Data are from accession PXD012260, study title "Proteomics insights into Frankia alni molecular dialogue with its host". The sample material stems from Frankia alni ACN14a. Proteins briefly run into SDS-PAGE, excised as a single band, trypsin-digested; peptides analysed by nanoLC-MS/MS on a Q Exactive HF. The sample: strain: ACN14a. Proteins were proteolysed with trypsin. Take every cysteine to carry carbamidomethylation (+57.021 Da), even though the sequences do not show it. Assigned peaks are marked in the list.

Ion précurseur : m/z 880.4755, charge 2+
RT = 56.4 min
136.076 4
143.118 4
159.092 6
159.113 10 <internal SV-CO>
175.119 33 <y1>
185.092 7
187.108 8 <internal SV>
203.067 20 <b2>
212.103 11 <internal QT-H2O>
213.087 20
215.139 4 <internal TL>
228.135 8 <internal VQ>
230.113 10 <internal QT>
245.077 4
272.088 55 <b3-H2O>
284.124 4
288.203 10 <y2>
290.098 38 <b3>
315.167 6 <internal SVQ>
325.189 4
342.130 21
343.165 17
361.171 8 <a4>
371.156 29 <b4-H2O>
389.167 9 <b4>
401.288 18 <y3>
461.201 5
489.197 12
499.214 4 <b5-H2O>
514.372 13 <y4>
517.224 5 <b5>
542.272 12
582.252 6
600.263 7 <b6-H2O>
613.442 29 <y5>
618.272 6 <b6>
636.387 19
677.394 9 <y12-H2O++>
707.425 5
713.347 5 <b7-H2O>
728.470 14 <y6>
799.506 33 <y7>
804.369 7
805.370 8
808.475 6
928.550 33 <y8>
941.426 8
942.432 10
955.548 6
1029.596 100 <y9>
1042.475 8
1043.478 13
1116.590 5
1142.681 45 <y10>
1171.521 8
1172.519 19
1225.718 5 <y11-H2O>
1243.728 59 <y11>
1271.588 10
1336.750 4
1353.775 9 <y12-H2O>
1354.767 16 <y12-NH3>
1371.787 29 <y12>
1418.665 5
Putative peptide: SDSVQTLTEADVILLR
P(correct): 99%
Modifications: none; Theoretical neutral mass: 1758.9363 Da; Share of listed intensity explained: 72%; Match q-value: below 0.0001; Protein's organism: Frankia alni; Measured neutral mass: 1758.936 Da